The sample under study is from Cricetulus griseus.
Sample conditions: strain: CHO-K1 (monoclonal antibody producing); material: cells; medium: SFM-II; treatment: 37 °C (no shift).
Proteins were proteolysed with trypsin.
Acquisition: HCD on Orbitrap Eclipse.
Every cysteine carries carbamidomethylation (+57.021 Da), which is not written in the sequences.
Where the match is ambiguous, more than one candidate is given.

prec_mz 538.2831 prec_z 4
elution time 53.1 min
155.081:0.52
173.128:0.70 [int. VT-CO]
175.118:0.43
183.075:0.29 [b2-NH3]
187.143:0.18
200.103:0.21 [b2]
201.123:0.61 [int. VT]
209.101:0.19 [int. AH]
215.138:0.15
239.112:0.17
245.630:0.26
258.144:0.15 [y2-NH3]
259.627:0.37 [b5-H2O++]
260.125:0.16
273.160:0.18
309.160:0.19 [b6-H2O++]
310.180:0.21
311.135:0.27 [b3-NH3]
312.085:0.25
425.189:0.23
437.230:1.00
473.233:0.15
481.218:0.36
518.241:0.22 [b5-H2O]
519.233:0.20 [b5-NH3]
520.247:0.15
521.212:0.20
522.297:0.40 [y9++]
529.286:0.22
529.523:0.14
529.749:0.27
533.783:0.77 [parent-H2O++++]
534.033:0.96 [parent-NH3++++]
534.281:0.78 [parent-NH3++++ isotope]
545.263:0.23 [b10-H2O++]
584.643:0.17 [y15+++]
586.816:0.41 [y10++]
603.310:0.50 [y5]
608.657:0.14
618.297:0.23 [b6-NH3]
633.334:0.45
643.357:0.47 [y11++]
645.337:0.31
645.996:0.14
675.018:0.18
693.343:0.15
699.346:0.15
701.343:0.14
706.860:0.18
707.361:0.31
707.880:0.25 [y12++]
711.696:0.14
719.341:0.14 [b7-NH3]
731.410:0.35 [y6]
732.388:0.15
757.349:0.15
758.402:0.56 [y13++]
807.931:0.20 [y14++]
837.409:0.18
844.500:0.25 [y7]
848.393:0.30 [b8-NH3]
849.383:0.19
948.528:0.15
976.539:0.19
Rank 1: QAQAHVTELEAQLKAEQQK [confident]
Modifications: none
Molecular formula: C91H152N28O32
Calculated monoisotopic mass: 2149.1127 Da
Mass error: -4.4 ppm
Bond coverage: 11 of 18
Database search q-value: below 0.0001